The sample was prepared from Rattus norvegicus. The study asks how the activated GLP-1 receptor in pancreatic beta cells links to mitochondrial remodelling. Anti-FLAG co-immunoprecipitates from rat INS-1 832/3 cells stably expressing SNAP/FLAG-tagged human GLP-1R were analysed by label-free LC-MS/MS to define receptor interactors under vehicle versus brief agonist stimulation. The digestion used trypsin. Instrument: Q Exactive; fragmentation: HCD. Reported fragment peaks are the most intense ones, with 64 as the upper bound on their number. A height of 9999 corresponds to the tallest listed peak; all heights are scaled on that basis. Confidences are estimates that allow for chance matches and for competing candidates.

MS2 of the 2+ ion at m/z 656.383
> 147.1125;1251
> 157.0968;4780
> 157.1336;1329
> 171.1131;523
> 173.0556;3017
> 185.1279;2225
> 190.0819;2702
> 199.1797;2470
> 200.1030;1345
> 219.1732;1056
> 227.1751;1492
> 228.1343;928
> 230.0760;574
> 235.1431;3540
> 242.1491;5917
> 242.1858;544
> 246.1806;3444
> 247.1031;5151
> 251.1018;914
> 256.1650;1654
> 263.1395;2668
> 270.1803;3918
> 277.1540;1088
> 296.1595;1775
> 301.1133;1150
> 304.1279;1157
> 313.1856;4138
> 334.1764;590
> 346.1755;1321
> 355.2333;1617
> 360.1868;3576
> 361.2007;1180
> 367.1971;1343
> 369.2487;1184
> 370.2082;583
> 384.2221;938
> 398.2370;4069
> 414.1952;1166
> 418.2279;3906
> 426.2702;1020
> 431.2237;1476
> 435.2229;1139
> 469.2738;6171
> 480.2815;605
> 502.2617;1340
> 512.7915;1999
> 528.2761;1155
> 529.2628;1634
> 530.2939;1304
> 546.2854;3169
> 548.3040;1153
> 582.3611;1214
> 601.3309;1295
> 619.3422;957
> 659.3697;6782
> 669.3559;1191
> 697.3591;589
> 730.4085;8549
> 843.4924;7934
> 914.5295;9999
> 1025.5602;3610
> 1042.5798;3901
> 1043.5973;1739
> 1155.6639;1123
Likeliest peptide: [+43.0058]-LIQALALQGDVK
Posterior probability: 90%
Modified residues: carbamylation on the N-terminus | Elemental formula: C58H102N16O18 | Share of listed intensity explained: 68% | Bond coverage: 10 of 11 | Measured neutral mass: 1310.751 Da | Stretches of unproven order: G9-D10
What each peak is: y1 = 147.11; b1 = 157.10; int AL-CO = 157.13; int GD = 173.06; int AL = 185.13; int QA = 200.10; int IQ = 242.15; a2 = 242.19; y2 = 246.18; int ALA = 256.17; b2 = 270.18; int QGD = 301.11; int IQA = 313.19; int ALAL = 369.25; int ALQG = 370.21; int QALA = 384.22; b3 = 398.24; int LQGD = 414.20; y4 = 418.23; int IQAL = 426.27; b4 = 469.27; y10-H2O++ = 512.79; y5-H2O = 528.28; y5-NH3 = 529.26; y5 = 546.29; b5 = 582.36; y6 = 659.37; y7 = 730.41; y8 = 843.49; y9 = 914.53; y10-NH3 = 1025.56; y10 = 1042.58; y11 = 1155.66